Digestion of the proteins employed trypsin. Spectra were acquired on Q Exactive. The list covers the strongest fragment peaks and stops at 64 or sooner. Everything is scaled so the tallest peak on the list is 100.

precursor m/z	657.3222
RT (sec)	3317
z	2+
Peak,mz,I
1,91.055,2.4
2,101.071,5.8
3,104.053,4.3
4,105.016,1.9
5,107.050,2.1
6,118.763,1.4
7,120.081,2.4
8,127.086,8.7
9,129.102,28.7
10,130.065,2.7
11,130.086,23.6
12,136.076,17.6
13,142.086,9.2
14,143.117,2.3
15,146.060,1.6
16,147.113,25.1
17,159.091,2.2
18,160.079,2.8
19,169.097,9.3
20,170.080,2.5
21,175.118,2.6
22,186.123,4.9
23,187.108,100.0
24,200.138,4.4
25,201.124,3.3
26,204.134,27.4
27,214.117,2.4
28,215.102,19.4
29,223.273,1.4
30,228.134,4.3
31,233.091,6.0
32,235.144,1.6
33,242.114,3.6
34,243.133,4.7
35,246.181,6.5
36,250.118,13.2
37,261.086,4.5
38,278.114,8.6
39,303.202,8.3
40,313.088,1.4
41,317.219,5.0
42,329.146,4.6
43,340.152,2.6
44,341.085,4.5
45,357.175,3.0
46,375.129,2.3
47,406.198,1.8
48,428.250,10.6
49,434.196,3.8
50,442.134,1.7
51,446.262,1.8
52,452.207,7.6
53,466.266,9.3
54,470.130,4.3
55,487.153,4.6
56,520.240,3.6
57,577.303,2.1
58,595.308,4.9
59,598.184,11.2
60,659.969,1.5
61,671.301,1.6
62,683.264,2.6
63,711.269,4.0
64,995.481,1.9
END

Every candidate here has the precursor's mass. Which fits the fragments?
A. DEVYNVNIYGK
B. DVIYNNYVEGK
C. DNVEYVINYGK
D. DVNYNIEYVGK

D - DVNYNIEYVGK.

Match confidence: 99%
Fragment matches: 187.108 -> a2, 129.102 -> y1-H2O, 204.134 -> y2, 147.113 -> y1, 130.086 -> y1-NH3, 215.102 -> b2, 136.076 -> immonium Y, 250.118 -> NY-CO internal, 466.266 -> y4, 278.114 -> NY internal, 303.202 -> y3, 186.123 -> y2-H2O, 595.308 -> y5, 243.133 -> IE internal, 329.146 -> b3, 200.138 -> NI-CO internal, 228.134 -> NI internal, 520.240 -> YNIE internal, 357.175 -> NIE internal, 214.117 -> VN internal, 577.303 -> y5-H2O, 406.198 -> IEY internal